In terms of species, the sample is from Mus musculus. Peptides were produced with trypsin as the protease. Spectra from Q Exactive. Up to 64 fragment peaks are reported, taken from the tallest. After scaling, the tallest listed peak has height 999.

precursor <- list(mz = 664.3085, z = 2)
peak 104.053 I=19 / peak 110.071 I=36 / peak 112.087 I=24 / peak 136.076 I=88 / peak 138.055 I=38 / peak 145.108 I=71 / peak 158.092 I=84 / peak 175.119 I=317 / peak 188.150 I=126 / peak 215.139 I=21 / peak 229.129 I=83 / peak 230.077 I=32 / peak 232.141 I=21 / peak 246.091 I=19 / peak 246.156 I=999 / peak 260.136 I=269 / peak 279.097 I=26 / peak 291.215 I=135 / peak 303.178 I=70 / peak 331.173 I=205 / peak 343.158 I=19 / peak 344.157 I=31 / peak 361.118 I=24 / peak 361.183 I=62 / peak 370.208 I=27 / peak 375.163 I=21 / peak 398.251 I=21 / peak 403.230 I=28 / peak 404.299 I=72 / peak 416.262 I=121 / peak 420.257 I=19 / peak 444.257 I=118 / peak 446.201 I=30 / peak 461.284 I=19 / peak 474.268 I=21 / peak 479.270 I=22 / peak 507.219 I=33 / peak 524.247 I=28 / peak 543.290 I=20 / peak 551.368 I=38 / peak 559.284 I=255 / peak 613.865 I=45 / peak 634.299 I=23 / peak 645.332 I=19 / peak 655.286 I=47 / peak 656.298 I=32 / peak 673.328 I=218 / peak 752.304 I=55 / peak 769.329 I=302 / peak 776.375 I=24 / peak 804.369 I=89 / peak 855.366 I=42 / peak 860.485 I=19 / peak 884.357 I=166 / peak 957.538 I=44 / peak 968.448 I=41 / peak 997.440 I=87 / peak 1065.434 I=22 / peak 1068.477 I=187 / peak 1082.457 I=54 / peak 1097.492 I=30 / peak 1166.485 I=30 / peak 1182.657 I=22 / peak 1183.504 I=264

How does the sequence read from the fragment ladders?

The precursor has m/z 664.3085 and charge 2+, which gives a neutral mass of 1326.602 Da.

y-ion ladder, read starting at the C-terminus, from H2O plus a proton (19.018):
y1 175.119: +156.101 = R
y2 246.156: +71.037 = A
y3 361.183: +115.027 = D
y4 524.247: +163.064 = Y
y5 655.286: +131.039 = M
y6 769.329: +114.043 = N
y7 884.357: +115.028 = D
y8 997.440: +113.083 = L/I
y9 1068.477: +71.037 = A
The gap from the last y ion to the whole peptide (MH+) is 259.13, which corresponds to D with the terminal +144.10

b series, N-terminal end first, starting from the mass of a proton (1.007):
b1 260.136: +259.129 = D with the terminal +144.10
b2 331.173: +71.037 = A
b3 444.257: +113.084 = L/I
b4 559.284: +115.027 = D
b5 673.328: +114.044 = N
b6 804.369: +131.041 = M
b8 1082.457: +278.088 = a gap consistent with D + Y, or M + M(+15.99)
Last b -> MH+ - H2O (whole peptide): 227.14 = a gap consistent with A + R, or L/I + N, or Q + V

Answer: the peptide is (+144.10)-DALDNMYDAR, with calculated mass 1326.600 Da. Telling L from I takes more than these masses.

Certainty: almost certain
Peaks accounted for: 246.156 y2, 175.119 y1, 769.329 y6, 260.136 b1, 559.284 b4, 673.328 b5, 331.173 b2, 1068.477 y9, 884.357 y7, 416.262 a3, 444.257 b3, 804.369 b6, 136.076 Imm-Y, 997.440 y8, 158.092 y1-17, 229.129 y2-17, 145.108 cleaved tag, 303.178 a2, 361.183 y3, 752.304 y6-17, 1082.457 b8, 655.286 y5, 507.219 y4-17, 656.298 b5-17, 230.077 internal DN, 344.157 y3-17, 524.247 y4, 279.097 internal YD, 776.375 a6, 361.118 internal DNM, 112.087 Imm-R-17, 1065.434 b8-17, 232.141 a1, 104.053 Imm-M, 645.332 a5, 246.091 internal NM, 343.158 internal LDN